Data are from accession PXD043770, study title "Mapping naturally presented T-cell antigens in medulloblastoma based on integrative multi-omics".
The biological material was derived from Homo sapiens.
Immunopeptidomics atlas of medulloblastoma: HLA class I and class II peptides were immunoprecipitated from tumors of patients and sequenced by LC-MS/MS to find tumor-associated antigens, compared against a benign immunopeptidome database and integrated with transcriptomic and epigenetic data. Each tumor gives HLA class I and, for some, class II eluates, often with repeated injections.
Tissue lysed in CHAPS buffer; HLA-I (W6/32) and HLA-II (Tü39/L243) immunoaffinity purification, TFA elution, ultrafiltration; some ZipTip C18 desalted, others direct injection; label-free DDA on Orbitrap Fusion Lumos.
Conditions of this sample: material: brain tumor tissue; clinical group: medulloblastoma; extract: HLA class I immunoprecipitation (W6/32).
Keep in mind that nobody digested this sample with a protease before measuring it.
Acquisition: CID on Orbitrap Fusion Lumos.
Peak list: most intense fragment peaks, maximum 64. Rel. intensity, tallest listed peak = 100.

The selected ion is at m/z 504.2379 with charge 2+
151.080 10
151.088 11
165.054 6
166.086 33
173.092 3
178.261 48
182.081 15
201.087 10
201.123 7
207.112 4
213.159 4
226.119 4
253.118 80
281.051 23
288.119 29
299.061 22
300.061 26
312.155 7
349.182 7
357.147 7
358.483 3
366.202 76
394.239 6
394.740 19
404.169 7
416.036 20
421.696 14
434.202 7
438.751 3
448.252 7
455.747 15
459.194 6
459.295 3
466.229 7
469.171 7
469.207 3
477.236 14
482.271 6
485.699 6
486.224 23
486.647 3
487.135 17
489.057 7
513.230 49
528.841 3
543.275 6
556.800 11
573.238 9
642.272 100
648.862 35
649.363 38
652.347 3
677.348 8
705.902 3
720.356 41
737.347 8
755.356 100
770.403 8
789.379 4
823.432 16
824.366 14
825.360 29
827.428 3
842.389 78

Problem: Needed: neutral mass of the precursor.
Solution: Computed: 1006.461 Da. Method: (m/z − 1.00728) × 2.

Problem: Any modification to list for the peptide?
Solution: None.

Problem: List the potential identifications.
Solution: AESPQELSF
Match confidence: 99%

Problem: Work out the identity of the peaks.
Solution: 755.356 [b(7)], 642.272 [b(6)], 253.118 [y(2)], 842.389 [b(8)], 366.202 [y(3)], 513.230 [b(5)], 720.356 [y(6)], 166.086 [y(1)], 825.360 [b(8)-17], 288.119 [b(3)], 477.236 [y(4)-18], 201.087 [b(2)], 737.347 [b(7)-18], 201.123 [internal-LS], 789.379 [y(7)-18], 226.119 [internal-PQ], 173.092 [a(2)]